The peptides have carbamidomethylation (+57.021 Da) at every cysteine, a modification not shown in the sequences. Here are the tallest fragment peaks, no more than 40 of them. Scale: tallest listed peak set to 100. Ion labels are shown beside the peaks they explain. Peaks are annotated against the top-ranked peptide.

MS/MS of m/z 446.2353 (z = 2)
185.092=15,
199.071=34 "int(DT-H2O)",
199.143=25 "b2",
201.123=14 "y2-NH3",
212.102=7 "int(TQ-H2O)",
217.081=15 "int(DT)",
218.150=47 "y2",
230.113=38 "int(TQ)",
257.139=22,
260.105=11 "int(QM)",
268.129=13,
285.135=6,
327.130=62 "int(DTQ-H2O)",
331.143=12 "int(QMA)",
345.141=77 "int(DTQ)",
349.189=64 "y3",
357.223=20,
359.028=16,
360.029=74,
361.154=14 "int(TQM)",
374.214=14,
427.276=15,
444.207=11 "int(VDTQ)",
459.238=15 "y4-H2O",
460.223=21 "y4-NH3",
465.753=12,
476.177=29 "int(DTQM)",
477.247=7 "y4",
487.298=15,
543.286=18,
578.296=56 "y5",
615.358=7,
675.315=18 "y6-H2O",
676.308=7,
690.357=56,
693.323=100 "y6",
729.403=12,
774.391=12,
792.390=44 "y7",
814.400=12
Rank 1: VVDTQMAK
Match confidence: almost certain
Mods: none; Mass error: +3.2 ppm; Matched intensity: 68%; Protein: Small GTP-binding protein Rab1 (LMXM_27_0760, E9AYX8); Position in protein: 130-137; Taxon: Leishmania mexicana
Likely co-fragmented peptide: YNQLAQR, 2+, precursor 446.74. Ions: y3 374.214, y4 487.298, y5 615.358, y6 729.403

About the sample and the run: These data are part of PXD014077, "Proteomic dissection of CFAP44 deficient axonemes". The sample was prepared from Leishmania mexicana MHOM/GT/2001/U1103. Recorded for this sample: strain: MHOM/GT/2001/U1103 Cas9 T7; material: flagellar skeletons (axonemes) of promastigotes; genotype: parental (Cas9 T7); extract: detergent- and salt-insoluble flagellar skeleton fraction. Peptides were generated by digestion with trypsin. The instrument in this experiment was Q Exactive; ions were fragmented by HCD.